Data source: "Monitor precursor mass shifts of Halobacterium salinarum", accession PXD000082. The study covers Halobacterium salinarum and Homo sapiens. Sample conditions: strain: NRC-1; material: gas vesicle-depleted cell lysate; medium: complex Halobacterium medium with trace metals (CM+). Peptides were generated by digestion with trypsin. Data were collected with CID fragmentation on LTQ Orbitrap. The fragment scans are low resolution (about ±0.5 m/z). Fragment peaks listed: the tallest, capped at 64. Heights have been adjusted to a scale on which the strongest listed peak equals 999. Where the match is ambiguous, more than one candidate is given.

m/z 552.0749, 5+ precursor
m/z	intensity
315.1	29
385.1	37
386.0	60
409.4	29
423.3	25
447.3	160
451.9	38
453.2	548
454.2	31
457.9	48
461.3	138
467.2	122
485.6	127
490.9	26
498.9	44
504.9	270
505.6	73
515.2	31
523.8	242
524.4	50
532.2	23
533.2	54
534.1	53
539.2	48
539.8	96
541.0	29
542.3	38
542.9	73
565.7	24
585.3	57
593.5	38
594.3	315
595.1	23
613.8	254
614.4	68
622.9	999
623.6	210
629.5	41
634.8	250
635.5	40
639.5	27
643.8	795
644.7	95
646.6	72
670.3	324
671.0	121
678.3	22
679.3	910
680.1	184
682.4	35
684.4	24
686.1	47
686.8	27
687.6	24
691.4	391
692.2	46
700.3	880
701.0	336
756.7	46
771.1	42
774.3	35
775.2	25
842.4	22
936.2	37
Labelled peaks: 622.9 = y12^2; 679.3 = y13^2; 700.3 = b12^2; 643.8 = b11^2; 453.2 = y13^3 or a4; 691.4 = b12-H2O^2; 670.3 = y6; 594.3 = y11^2; 613.8 = y12-H2O^2 or b17-H2O^3
Best hit: VHEDHPELIDTIIGGTEETTTGVHR
Estimated confidence: 90%
Mods: none
Molecular formula: C117H186N34O43
Theoretical neutral mass: 2755.3413 Da
Error: -1.2 ppm
Explained intensity: 57%
Backbone bonds with an ion: 5 of 24
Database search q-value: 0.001
Organism: Halobacterium salinarum
Precursor neutral mass: 2755.338 Da